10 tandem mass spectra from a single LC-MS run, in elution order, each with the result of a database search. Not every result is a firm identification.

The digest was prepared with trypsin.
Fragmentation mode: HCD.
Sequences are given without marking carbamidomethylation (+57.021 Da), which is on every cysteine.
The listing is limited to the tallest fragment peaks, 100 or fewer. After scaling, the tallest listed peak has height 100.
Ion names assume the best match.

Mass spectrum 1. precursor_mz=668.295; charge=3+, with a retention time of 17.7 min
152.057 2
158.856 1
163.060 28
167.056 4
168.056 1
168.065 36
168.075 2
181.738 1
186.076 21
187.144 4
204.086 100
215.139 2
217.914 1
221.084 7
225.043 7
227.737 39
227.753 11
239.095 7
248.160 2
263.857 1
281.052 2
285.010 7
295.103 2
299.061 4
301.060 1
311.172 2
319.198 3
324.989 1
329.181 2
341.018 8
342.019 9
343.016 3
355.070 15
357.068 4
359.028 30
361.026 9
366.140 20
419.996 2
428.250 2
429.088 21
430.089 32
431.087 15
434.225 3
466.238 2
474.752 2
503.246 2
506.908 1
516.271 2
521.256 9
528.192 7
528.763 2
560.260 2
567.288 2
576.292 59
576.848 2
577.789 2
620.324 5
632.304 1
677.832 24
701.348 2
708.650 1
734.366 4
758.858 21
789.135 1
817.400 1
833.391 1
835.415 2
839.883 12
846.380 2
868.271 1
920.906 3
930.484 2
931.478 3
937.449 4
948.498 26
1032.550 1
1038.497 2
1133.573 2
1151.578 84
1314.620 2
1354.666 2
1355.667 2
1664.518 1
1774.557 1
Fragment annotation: 168.07 is oxonium HexNAc-2H2O; 186.08 is oxonium HexNAc-H2O; 187.14 is a2; 204.09 is oxonium HexNAc; 215.14 is b2; 248.16 is y2; 311.17 is b3-H2O; 319.20 is y3; 329.18 is b3; 366.14 is oxonium HexHexNAc; 428.25 is b4; 434.23 is y4; 474.75 is Y0(2+); 503.25 is y5-H2O; 521.26 is y5; 528.19 is oxonium Hex2HexNAc; 560.26 is Y4(3+); 576.29 is Y1(2+); 620.32 is y6; 677.83 is Y2(2+); 701.35 is b7; 734.37 is y7; 758.86 is Y3(2+); 817.40 is y8-H2O; 835.42 is y8; 839.88 is Y4(2+); 920.91 is Y5(2+); 948.50 is Y0; 1151.58 is Y1; 1354.67 is Y2; 1355.67 is Y2 iso1
Call: ITN[Glycan:HexNAc2Hex4]VSDATK (prob. 0.90)

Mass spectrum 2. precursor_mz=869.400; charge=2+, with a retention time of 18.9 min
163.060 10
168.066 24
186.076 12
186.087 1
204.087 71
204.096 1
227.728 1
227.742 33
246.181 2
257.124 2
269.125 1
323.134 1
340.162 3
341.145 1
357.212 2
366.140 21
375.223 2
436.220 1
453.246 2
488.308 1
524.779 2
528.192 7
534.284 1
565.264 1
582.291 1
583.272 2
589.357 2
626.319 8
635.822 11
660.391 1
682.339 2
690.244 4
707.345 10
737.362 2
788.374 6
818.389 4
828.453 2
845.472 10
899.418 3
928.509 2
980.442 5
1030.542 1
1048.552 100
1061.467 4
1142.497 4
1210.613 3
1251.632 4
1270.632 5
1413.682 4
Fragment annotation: 168.07 is oxonium HexNAc-2H2O; 186.08 is oxonium HexNAc-H2O; 186.09 is b2; 204.09 is oxonium HexNAc; 246.18 is y2; 257.12 is b3; 340.16 is b4-H2O; 341.15 is b4-NH3; 357.21 is y3-H2O; 366.14 is oxonium HexHexNAc; 375.22 is y3; 453.25 is b5-H2O; 488.31 is y4; 524.78 is Y1(2+); 528.19 is oxonium Hex2HexNAc; 582.29 is b6-H2O; 583.27 is b6-NH3; 589.36 is y5; 626.32 is Y2(2+); 660.39 is y6; 682.34 is b7-NH3; 707.35 is Y3(2+); 788.37 is Y4(2+); 845.47 is Y0; 1048.55 is Y1; 1251.63 is Y2; 1413.68 is Y3
Call: AN[Glycan:HexNAc2Hex3]ATIEVK (prob. 0.90)

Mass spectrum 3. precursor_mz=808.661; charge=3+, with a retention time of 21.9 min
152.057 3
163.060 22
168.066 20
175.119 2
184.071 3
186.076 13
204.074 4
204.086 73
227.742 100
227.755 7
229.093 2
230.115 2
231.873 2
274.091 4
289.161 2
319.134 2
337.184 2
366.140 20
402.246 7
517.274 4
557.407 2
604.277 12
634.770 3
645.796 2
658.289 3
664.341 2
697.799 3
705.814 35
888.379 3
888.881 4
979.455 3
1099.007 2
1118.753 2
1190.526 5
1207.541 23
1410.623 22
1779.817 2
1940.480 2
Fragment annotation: 168.07 is oxonium HexNAc-2H2O; 175.12 is y1; 186.08 is oxonium HexNAc-H2O; 204.09 is oxonium HexNAc; 229.09 is b2; 289.16 is y2; 366.14 is oxonium HexHexNAc; 402.25 is y3; 517.27 is y4; 604.28 is Y0(2+); 664.34 is y5; 705.81 is Y1(2+); 888.38 is Y3(2+); 888.88 is Y3(2+) iso1; 979.46 is y8; 1207.54 is Y0; 1410.62 is Y1
Call: N[Glycan:HexNAc2Hex5]NSNNFDLNR (prob. 0.90)

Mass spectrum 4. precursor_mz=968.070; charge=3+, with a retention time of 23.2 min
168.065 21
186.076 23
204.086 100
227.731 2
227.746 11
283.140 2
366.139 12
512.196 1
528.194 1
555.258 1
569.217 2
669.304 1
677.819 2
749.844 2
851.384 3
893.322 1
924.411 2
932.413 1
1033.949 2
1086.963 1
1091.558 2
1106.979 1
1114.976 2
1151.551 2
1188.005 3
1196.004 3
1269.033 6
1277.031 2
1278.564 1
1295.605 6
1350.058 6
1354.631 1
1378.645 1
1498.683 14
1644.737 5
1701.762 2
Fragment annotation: 168.07 is oxonium HexNAc-2H2O; 186.08 is oxonium HexNAc-H2O; 204.09 is oxonium HexNAc; 283.14 is PGQ internal; 366.14 is oxonium HexHexNAc; 512.20 is oxonium HexHexNAcFuc; 528.19 is oxonium Hex2HexNAc; 555.26 is y4; 669.30 is y5; 749.84 is Y1(2+); 851.38 is Y2(2+); 924.41 is Y2+Fuc(2+); 932.41 is Y3(2+); 1151.55 is y10; 1295.61 is Y0; 1498.68 is Y1; 1644.74 is Y1+Fuc; 1701.76 is Y2
Call: GSPGQTVN[Glycan:HexNAc4Hex4Fuc1]FTCK (prob. 0.90)

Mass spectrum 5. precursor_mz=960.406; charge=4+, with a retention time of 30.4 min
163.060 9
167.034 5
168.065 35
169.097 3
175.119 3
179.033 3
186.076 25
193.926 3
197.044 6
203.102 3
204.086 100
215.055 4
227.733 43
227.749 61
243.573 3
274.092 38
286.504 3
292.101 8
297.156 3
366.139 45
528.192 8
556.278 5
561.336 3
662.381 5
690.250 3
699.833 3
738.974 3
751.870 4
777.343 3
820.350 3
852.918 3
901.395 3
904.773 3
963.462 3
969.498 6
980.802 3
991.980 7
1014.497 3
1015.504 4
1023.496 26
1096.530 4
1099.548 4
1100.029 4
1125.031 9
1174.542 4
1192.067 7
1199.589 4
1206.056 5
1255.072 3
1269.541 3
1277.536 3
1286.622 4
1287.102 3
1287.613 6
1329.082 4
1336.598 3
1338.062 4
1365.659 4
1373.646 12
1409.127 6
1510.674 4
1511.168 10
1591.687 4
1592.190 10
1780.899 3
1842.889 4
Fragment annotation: 168.07 is oxonium HexNAc-2H2O; 175.12 is y1; 186.08 is oxonium HexNAc-H2O; 204.09 is oxonium HexNAc; 274.09 is oxonium NeuAc-H2O; 292.10 is oxonium NeuAc; 366.14 is oxonium HexHexNAc; 528.19 is oxonium Hex2HexNAc; 561.34 is y5; 662.38 is y6; 969.50 is y9; 1023.50 is Y1(2+); 1125.03 is Y2(2+); 1199.59 is y11; 1206.06 is Y3(2+); 1286.62 is y12; 1336.60 is b13-NH3; 1373.65 is y13
Call: LENLSSTESGYTATLTR carrying about 1996 Da of N-glycan of unsettled composition (prob. 0.90)

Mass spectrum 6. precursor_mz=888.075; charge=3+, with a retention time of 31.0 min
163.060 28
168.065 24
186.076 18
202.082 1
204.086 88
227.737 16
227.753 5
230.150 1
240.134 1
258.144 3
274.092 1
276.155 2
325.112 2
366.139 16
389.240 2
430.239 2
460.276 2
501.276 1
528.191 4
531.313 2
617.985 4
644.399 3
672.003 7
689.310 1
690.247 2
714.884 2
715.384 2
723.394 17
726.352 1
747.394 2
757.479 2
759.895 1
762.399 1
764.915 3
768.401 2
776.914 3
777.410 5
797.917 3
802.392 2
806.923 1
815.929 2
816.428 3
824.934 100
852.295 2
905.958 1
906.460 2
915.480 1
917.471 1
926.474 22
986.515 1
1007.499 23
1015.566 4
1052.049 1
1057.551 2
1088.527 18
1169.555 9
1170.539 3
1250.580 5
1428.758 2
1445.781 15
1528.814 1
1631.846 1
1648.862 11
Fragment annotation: 168.07 is oxonium HexNAc-2H2O; 186.08 is oxonium HexNAc-H2O; 202.08 is b2; 204.09 is oxonium HexNAc; 230.15 is TK internal; 258.14 is y2-H2O; 276.16 is y2; 366.14 is oxonium HexHexNAc; 389.24 is y3; 460.28 is y4; 528.19 is oxonium Hex2HexNAc; 531.31 is y5; 617.99 is Y2(3+); 644.40 is y6; 672.00 is Y3(3+); 689.31 is b6; 723.39 is Y0(2+); 757.48 is y7; 802.39 is b7; 824.93 is Y1(2+); 915.48 is b8; 926.47 is Y2(2+); 986.52 is b9; 1007.50 is Y3(2+); 1015.57 is y9; 1057.55 is b10; 1088.53 is Y4(2+); 1169.56 is Y5(2+); 1445.78 is Y0; 1648.86 is Y1
Call: N[Glycan:HexNAc2Hex5]STKEEILAALEK (prob. 0.90)

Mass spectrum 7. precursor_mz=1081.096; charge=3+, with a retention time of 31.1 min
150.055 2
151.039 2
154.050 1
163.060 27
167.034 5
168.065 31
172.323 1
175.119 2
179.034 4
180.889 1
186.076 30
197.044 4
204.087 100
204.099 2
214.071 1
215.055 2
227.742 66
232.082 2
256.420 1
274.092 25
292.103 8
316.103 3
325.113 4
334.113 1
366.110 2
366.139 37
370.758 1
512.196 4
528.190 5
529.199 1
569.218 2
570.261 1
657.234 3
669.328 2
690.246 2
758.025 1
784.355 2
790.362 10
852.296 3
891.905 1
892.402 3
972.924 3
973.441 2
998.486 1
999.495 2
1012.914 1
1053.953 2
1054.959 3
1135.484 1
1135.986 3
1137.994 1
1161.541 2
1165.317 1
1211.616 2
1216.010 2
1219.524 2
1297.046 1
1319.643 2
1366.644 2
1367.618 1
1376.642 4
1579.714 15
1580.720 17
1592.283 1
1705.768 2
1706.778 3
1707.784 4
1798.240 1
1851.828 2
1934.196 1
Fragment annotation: 168.07 is oxonium HexNAc-2H2O; 186.08 is oxonium HexNAc-H2O; 204.09 is oxonium HexNAc; 204.10 is y3(2+); 366.14 is oxonium HexHexNAc; 528.19 is oxonium Hex2HexNAc; 570.26 is y4; 669.33 is y5; 784.36 is y6; 790.36 is b7-NH3; 891.91 is Y2(2+); 892.40 is Y2(2+) iso1; 972.92 is Y3(2+); 998.49 is y8; 1053.95 is Y4(2+); 1161.54 is y9; 1376.64 is Y0; 1579.71 is Y1; 1580.72 is Y1 iso1
Call: TNYTIDVYEMK with an N-glycan of about 1865 Da, composition not settled (prob. 0.90)

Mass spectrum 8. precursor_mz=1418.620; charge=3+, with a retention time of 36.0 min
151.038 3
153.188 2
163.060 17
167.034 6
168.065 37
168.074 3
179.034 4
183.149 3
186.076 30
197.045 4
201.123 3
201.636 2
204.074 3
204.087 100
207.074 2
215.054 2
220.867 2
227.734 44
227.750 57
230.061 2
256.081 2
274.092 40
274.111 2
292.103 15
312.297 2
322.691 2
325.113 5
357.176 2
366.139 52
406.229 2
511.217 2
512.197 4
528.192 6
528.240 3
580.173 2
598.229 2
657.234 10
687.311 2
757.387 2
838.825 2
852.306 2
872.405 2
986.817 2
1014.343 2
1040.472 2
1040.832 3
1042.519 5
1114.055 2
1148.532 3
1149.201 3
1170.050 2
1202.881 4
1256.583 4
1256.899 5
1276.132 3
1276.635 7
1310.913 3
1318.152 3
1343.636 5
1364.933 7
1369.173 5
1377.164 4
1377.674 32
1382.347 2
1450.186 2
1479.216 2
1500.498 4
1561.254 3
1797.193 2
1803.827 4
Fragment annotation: 168.07 is oxonium HexNAc-2H2O; 186.08 is oxonium HexNAc-H2O; 201.12 is a2; 204.09 is oxonium HexNAc; 357.18 is b3; 366.14 is oxonium HexHexNAc; 406.23 is y4; 511.22 is b5-NH3; 528.19 is oxonium Hex2HexNAc; 528.24 is b5; 757.39 is y7; 872.41 is y8; 1042.52 is y10; 1148.53 is Y5(3+); 1276.13 is Y0(2+); 1276.64 is Y0(2+) iso1; 1343.64 is y13; 1377.67 is b14-NH3; 1479.22 is Y2(2+)
Call: DLQGNPIANATISVDGIDHDVTSAK plus an N-glycan near 1703 Da; its composition is open (prob. 0.90)

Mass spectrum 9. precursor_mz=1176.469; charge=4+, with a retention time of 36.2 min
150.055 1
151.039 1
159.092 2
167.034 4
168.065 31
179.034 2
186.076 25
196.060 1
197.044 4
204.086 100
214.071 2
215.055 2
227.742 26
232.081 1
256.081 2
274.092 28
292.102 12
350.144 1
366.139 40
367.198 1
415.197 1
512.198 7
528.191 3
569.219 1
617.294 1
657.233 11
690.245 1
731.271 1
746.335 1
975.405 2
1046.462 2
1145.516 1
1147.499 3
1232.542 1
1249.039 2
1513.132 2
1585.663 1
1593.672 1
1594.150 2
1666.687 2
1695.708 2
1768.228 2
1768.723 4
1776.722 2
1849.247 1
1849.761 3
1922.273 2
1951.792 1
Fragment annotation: 159.09 is Imm-W; 168.07 is oxonium HexNAc-2H2O; 186.08 is oxonium HexNAc-H2O; 204.09 is oxonium HexNAc; 274.09 is oxonium NeuAc-H2O; 292.10 is oxonium NeuAc; 366.14 is oxonium HexHexNAc; 367.20 is y3; 415.20 is b3; 512.20 is oxonium HexHexNAcFuc; 528.19 is oxonium Hex2HexNAc; 617.29 is y5; 657.23 is oxonium HexHexNAcNeuAc; 746.34 is y6; 975.41 is y8; 1145.52 is y10; 1147.50 is Y1(2+); 1232.54 is y11; 1249.04 is Y2(2+)
Call: LDWLGNCSGLNDESYGYK plus an N-glycan near 2612 Da; its composition is open (prob. 0.90)

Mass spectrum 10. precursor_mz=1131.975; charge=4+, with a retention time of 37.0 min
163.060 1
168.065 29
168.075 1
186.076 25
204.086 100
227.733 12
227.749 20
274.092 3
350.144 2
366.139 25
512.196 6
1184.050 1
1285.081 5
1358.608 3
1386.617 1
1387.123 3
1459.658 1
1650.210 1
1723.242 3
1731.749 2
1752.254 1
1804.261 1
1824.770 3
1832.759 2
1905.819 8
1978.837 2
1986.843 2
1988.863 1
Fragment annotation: none made
Call: unknown